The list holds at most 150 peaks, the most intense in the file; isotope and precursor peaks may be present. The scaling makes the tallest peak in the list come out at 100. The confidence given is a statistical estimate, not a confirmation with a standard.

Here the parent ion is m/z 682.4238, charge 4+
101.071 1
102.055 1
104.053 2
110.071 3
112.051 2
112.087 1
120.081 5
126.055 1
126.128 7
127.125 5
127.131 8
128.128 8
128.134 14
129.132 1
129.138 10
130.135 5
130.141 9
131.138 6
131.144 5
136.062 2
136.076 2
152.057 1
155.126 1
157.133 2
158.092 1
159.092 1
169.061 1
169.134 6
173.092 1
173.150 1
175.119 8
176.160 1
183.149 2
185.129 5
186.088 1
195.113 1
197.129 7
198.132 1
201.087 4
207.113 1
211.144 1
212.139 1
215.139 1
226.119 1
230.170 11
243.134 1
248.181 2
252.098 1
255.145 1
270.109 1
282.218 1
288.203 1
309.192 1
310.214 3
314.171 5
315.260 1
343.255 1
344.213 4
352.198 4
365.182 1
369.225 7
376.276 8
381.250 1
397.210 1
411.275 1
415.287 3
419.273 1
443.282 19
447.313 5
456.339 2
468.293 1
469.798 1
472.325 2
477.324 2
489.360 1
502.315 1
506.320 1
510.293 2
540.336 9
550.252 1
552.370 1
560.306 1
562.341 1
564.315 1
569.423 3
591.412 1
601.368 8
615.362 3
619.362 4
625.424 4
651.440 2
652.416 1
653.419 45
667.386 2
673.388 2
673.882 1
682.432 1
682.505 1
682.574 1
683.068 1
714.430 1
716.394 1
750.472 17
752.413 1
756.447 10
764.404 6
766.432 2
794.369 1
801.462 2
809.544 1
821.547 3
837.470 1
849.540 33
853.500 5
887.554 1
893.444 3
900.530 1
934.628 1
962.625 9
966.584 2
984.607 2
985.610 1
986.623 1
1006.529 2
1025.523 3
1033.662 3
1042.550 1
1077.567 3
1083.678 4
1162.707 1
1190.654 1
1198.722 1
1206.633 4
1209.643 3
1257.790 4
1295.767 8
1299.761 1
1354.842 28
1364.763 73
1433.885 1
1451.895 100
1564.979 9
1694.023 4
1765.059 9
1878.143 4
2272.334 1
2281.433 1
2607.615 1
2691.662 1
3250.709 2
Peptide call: (tmt)-NVPLPVIAELPPK(tmt)VSVFVPPR - 0.99
Mods: a TMT 6/10/11-plex tag on the N-terminus and a TMT 6/10/11-plex tag on K13; Formula: C125[13C]8H218N28[15N]2O30; Calculated monoisotopic mass: 2725.6664 Da; Backbone bonds with an ion: 19 of 20; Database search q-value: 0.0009; Precursor neutral mass: 2725.666 Da
Marked peaks: {"175.119": "y1", "369.225": "y3", "468.293": "y4", "615.362": "y5", "714.430": "y6", "801.462": "y7", "900.530": "y8", "1257.790": "y9", "1354.842": "y10", "1451.895": "y11", "1564.979": "y12", "1694.023": "y13", "1765.059": "y14", "1878.143": "y15", "344.213": "b1", "443.282": "b2", "540.336": "b3", "653.419": "b4", "750.472": "b5", "849.540": "b6", "962.625": "b7", "1033.662": "b8", "1162.707": "b9", "158.092": "y1-NH3", "255.145": "y2-NH3", "352.198": "y3-NH3", "1433.885": "y11-H2O", "415.287": "a2", "625.424": "a4", "821.547": "a6", "934.628": "a7", "157.133": "int IA-CO", "169.134": "int VP-CO", "173.092": "int AE-CO", "183.149": "int PL-CO", "185.129": "int IA", "195.113": "int PP", "197.129": "int VP", "201.087": "int AE", "211.144": "int PL", "215.139": "int EL-CO", "243.134": "int EL", "310.214": "int VPL", "314.171": "int IAE", "381.250": "int PVIA", "510.293": "int PVIAE", "552.370": "int PPK(tmt)", "651.440": "int PPK(tmt)V", "887.554": "int PK(tmt)VSVF", "102.055": "E immonium", "112.087": "R-NH3 immonium", "120.081": "F immonium", "230.170": "cleaved tag", "126.128": "tag reporter", "127.125": "tag reporter", "127.131": "tag reporter", "128.128": "tag reporter", "128.134": "tag reporter", "129.132": "tag reporter", "129.138": "tag reporter", "130.135": "tag reporter", "130.141": "tag reporter", "131.138": "tag reporter", "131.144": "tag reporter", "198.132": "int VP M+1"}

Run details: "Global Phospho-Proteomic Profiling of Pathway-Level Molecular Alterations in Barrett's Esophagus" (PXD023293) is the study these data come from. Sample: Homo sapiens. Conditions of this sample: material: esophageal biopsy; multiplexed: Barrett's esophagus, paired adjacent normal and non-Barrett's control biopsies. The peptides result from digestion with trypsin. MS instrument: Q Exactive HF-X. Charge deconvolution was applied to those fragments whose charge was readable.